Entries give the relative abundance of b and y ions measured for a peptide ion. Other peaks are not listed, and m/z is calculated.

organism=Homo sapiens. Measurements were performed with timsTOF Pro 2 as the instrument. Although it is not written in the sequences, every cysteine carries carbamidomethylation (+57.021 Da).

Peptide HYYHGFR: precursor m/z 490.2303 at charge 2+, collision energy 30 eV
[301.130,100] b2;
[322.187,87] y2;
[379.209,71] y3;
[516.268,87] y4;
[601.252,96] b4;
[679.331,100] y5;
[842.394,48] y6

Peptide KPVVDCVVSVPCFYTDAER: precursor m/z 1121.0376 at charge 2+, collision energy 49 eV
[375.199,95] y3;
[424.292,74] b4;
[539.319,82] b5;
[699.349,29] b6;
[798.418,96] b7;
[897.486,51] b8;
[901.405,30] y7;
[1083.587,91] b10;
[1158.488,100] y9

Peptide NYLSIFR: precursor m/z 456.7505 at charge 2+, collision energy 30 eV
[322.187,18] y2;
[391.198,12] b3;
[435.271,5] y3;
[522.303,66] y4;
[635.388,100] y5;
[798.451,26] y6

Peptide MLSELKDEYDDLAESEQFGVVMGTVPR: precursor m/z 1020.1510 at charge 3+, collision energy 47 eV
[245.132,42] b2;
[272.172,21] y2;
[371.240,34] y3;
[461.206,19] b4;
[472.288,10] y4;
[529.309,60] y5;
[555.263,34] b9 2+;
[574.291,34] b5;
[595.821,40] y11 2+;
[660.342,59] y12 2+;
[660.350,38] y6;
[670.290,52] b11 2+;
[702.385,27] b6;
[703.858,45] y13 2+;
[726.832,32] b12 2+;
[759.418,66] y7;
[762.350,28] b13 2+;
[826.872,52] b14 2+;
[858.487,3] y8;
[870.388,30] b15 2+;
[915.508,100] y9;
[934.909,26] b16 2+;
[946.455,19] b8;
[975.467,15] y18 2+;
[998.938,17] b17 2+;
[1062.576,43] y10;
[1072.472,42] b18 2+;
[1100.983,23] b19 2+;
[1109.518,22] b9;
[1150.517,21] b20 2+;
[1190.635,44] y11;
[1200.052,20] b21 2+;
[1224.545,28] b10;
[1319.678,13] y12;
[1339.572,15] b11;
[1344.606,20] b24 2+;
[1406.710,22] y13;
[1442.667,18] b26 2+;
[1452.656,12] b12;
[1523.693,15] b13;
[1535.752,24] y14;
[1652.736,19] b14

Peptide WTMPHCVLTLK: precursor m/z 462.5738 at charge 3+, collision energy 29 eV
[260.197,32] y2;
[361.245,43] y3;
[435.747,27] y7 2+;
[474.329,24] y4;
[484.273,100] y8 2+;
[513.238,3] b8 2+;
[549.794,30] y9 2+;
[573.397,23] y5;
[653.286,30] b5;
[733.428,26] y6;
[870.487,23] y7;
[967.539,18] y8

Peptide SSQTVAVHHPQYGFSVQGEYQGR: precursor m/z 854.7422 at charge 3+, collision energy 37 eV
[404.178,68] b4;
[574.283,81] b6;
[652.305,77] y5;
[709.326,100] y6;
[808.379,28] y14 2+;
[863.421,59] b16 2+;
[936.453,68] y8;
[994.972,67] y17 2+;
[1023.485,51] y9;
[1080.025,97] y19 2+;
[1130.548,61] y20 2+;
[1194.554,8] b22 2+

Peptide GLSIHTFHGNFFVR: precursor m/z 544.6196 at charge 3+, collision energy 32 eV
[258.145,15] b3;
[371.229,23] b4;
[421.256,10] y3;
[438.727,92] y7 2+;
[508.288,49] b5;
[512.262,65] y8 2+;
[532.767,38] b10 2+;
[562.785,38] y9 2+;
[568.324,85] y4;
[609.336,15] b6;
[631.315,96] y10 2+;
[679.836,41] b12 2+;
[682.367,75] y5;
[687.857,52] y11 2+;
[731.373,42] y12 2+;
[739.389,50] y6;
[756.404,30] b7;
[876.448,100] y7;
[1023.516,66] y8;
[1124.564,32] y9;
[1261.623,26] y10